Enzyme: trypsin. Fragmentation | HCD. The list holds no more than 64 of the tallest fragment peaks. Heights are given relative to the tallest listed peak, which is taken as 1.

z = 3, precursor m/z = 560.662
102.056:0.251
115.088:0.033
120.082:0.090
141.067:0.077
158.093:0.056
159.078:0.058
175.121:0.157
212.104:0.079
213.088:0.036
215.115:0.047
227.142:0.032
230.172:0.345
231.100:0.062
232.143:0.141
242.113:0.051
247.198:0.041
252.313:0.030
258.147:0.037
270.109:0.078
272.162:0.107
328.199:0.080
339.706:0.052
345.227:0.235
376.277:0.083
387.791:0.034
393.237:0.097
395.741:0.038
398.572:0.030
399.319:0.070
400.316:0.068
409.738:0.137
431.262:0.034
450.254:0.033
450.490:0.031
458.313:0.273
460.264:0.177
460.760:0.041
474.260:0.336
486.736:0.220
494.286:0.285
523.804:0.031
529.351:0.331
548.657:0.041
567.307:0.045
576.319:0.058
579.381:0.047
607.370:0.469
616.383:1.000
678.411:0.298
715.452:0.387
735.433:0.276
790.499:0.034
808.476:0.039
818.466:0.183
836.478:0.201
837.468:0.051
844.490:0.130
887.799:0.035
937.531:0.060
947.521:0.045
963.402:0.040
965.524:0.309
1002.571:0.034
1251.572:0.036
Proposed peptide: [TMT6plex]-YTLAGTEVSALLGR (99%)
PTMs: a TMT 6/10/11-plex tag on the N-terminus | Chemical formula: C72[13C]4H127N18[15N]O23 | Monoisotopic mass: 1678.9457 Da | Explained intensity: 73% | Cleavages seen: 13 of 13 | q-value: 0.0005 | Precursor neutral mass: 1678.964 Da
Ions assigned: immonium E (102.06); GT-H2O internal (141.07); y(1)-NH3 (158.09); GT internal (159.08); y(1) (175.12); TE-H2O internal (213.09); y(2)-NH3 (215.12); whole tag (230.17); TE internal (231.10); y(2) (232.14); VSA internal (258.15); SAL internal (272.16); y(3)-NH3 (328.20); y(3) (345.23); b(1) (393.24); y(4) (458.31); b(2) (494.29); y(5) (529.35); a(3) (579.38); b(3) (607.37); y(6) (616.38); b(4) (678.41); y(7) (715.45); b(5) (735.43); b(6)-H2O (818.47); b(6) (836.48); y(8) (844.49); a(7) (937.53); b(7)-H2O (947.52); b(7) (965.52); y(10) (1002.57)